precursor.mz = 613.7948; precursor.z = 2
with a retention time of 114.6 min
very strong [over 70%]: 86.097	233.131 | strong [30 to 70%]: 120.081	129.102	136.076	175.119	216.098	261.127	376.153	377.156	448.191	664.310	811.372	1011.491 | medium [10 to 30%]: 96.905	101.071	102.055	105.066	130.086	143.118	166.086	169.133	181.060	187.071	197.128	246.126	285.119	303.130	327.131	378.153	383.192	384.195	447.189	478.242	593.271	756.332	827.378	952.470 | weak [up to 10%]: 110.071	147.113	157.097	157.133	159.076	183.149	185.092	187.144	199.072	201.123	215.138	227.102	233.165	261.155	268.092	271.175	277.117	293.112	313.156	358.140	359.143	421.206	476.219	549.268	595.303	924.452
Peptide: SQSLFADAMTR
Match confidence: almost certain
Mods: none; Precursor mass error: -0.9 ppm; Intensity explained: 39%; Bonds covered: 7 of 10; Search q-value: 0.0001; Stretches of unproven order: S1-Q2, A8-T10
Identified fragments: 175.119 (y1+), 478.242 (y4+), 593.271 (y5+), 664.310 (y6+), 811.372 (y7+), 924.452 (y8+), 1011.491 (y9+), 216.098 (b2+), 303.130 (b3+), 199.072 (b2-NH3+), 285.119 (b3-H2O+), 86.097 (Imm-L/I), 101.071 (Imm-Q), 120.081 (Imm-F)

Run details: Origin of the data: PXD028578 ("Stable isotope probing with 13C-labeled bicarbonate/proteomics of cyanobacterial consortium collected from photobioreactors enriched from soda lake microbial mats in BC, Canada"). The sample: organism: cyanobacterial consortium (Candidatus Phormidium alkaliphilum with heterotrophic bacteria); material: cell pellet; treatment: 13C-bicarbonate (2% 13C); setting: stirred photobioreactor, 16:8 h light:dark. Cleaved with trypsin. Instrument = Q Exactive; fragmentation = HCD.